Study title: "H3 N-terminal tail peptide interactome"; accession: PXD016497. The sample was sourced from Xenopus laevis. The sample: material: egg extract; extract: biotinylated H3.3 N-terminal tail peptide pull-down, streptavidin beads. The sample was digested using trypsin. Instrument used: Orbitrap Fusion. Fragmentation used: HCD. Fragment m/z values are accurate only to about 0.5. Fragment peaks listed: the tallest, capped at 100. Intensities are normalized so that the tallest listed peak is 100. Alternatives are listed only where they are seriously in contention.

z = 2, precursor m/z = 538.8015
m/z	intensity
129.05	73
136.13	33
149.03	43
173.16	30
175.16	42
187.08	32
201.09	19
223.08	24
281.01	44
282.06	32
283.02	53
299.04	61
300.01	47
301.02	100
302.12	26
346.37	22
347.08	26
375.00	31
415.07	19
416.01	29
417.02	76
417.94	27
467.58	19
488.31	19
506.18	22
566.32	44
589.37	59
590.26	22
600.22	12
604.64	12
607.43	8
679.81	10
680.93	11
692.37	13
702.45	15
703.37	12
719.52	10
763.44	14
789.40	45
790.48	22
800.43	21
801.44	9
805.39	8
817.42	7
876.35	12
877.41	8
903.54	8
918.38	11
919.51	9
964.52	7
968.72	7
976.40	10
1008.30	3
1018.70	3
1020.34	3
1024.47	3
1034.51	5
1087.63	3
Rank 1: TGESITLVTR
ID confidence: 0.90
Modified residues: none
Calculated mass: 1075.5873 Da
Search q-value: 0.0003
Precursor neutral mass: 1075.588 Da
Peak identities: 175.16 = y1, 347.08 = a4, 375.00 = b4 or y3, 488.31 = y4 or b5, 589.37 = y5, 590.26 = y5 M+1, 702.45 = y6 or b7, 789.40 = y7, 790.48 = y7 M+1, 918.38 = y8